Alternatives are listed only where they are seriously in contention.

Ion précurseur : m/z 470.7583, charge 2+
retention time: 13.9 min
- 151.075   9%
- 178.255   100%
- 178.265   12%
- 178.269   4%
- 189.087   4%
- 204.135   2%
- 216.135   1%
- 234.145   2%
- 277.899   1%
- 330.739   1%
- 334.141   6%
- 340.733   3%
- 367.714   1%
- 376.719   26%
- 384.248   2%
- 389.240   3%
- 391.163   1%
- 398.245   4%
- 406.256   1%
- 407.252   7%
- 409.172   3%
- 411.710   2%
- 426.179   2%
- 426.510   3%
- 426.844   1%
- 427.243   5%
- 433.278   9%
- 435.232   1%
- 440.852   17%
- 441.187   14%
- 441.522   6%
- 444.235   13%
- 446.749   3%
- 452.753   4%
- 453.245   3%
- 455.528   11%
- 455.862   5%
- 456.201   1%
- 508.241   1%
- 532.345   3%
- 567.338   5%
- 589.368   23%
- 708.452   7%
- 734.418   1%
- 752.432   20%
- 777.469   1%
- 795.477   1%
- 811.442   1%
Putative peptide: STYGVTKGK
Confidence: confident
Chemical formula: C41H69N11O14; Calculated mass: 939.5025 Da; Bond coverage: 6 of 8; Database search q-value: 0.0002; Species: Homo sapiens
Ion assignments:
| m/z | ion |
|---|---|
| 204.135 | y2 |
| 433.278 | y4 |
| 532.345 | y5 |
| 589.368 | y6 |
| 752.432 | y7 |
| 376.719 | y7++ |
| 427.243 | y8++ |
| 189.087 | b2 |
| 409.172 | b4 |
| 508.241 | b5 |
| 734.418 | y7-H2O |
| 367.714 | y7-H2O++ |
| 334.141 | b3-H2O |
| 391.163 | b4-H2O |

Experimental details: Species sampled: Homo sapiens. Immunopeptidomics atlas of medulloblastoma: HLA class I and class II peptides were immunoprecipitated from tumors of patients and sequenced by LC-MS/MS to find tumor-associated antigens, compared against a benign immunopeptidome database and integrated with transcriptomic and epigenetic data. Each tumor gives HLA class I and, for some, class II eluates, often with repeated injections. Sample details: material: brain tumor tissue; clinical group: medulloblastoma; extract: HLA class I immunoprecipitation (W6/32). The spectra come from peptides that were not subjected to protease digestion. Spectra were recorded on Orbitrap Fusion Lumos using CID fragmentation.